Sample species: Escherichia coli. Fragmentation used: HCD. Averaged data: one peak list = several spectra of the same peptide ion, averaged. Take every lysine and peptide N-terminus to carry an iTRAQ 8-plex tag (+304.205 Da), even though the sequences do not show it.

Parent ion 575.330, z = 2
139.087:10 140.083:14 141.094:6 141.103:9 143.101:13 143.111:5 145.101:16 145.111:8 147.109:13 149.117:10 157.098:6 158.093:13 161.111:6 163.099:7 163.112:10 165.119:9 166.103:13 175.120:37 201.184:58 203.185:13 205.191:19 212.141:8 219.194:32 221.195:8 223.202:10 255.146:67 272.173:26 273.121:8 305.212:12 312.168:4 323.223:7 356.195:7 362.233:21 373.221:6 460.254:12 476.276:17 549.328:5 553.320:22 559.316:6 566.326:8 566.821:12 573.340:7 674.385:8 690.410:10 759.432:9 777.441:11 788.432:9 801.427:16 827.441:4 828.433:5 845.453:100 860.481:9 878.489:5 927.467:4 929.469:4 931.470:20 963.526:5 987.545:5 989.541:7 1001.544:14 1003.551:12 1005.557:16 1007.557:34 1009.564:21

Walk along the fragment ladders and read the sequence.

Converting the precursor at m/z 575.330 (2+) to neutral mass gives 1148.645 Da.

y ladder as read from the C-terminus, with water plus a proton (19.018) as the base:
y1 175.120: +156.102 = R
y2 272.173: +97.053 = P
y3 373.221: +101.048 = T
y4 460.254: +87.033 = S
y5 573.340: +113.086 = L/I
y6 674.385: +101.045 = T
y7 788.432: +114.047 = N
Beyond the last y ion, up to the whole peptide (MH+): 361.22 = G with the terminal +304.21

b series from the N-terminal end, starting value H+ (1.007):
b1 362.233: +361.226 = G with the terminal +304.21
b2 476.276: +114.043 = N
b4 690.410: +214.134 = maybe L/I + T; order not shown
b5 777.441: +87.031 = S
b6 878.489: +101.048 = T
Spacing between the final b ion and MH+ minus water: 253.15 = maybe P + R; order not shown

Sequence matched: GNTISTPR (theoretical mass 1148.646 Da). Caveat: nothing in these steps tells L from I.

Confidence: near certain
Ion assignments: y1-NH3 158.093, y1 175.120, y2-NH3 255.146, y2 272.173, cleaved tag 305.212, y3-NH3 356.195, b1 362.233, y3 373.221, y4 460.254, b2 476.276, a3 549.328, b3-H2O 559.316, prec-H2O 2+ 566.326, prec-NH3 2+ 566.821, y5 573.340, y6 674.385, b4 690.410, b5-H2O 759.432, b5 777.441, y7 788.432, b6-H2O 860.481, b6 878.489